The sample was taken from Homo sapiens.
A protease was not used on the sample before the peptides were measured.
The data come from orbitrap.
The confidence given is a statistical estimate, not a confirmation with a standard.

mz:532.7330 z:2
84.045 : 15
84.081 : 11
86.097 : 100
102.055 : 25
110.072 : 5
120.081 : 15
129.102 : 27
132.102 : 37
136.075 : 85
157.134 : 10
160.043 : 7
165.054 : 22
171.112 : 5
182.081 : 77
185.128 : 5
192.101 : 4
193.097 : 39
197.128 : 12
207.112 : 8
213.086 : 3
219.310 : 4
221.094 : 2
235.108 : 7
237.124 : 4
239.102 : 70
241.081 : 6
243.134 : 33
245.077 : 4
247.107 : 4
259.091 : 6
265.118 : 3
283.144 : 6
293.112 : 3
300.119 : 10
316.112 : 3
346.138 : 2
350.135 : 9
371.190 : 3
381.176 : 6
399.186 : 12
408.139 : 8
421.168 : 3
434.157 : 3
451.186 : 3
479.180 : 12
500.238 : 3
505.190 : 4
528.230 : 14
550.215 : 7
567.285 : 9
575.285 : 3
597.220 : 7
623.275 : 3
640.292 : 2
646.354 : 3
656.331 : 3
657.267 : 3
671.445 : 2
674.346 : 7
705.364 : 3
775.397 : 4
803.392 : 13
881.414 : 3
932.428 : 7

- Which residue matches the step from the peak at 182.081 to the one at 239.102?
  The spacing of 57.021 matches glycine (G), whose residue mass is 57.021.

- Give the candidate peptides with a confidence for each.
  1) YADEYAIGY [95%]

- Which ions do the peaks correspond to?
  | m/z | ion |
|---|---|
| 86.097 | L/I immonium |
| 136.075 | Y immonium |
| 182.081 | y1 |
| 239.102 | y2 |
| 102.055 | E immonium |
| 84.045 | E-H2O immonium |
| 479.180 | b4 |
| 157.134 | internal AI-CO |
| 350.135 | b3 |
| 408.139 | internal DEY |
| 207.112 | a2 |
| 235.108 | b2 |
| 185.128 | internal AI |
| 171.112 | internal IG |
| 245.077 | internal DE |
| 293.112 | internal EY |
| 451.186 | a4 |
| 265.118 | internal EY-CO |
| 316.112 | internal ADE |
| 221.094 | y2-H2O |

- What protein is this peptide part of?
  Histone acetyltransferase KAT2A (KAT2A, Q92830), residues 613 to 621; it is shared, with other genes numbering 1.

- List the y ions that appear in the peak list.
  y1 and y2.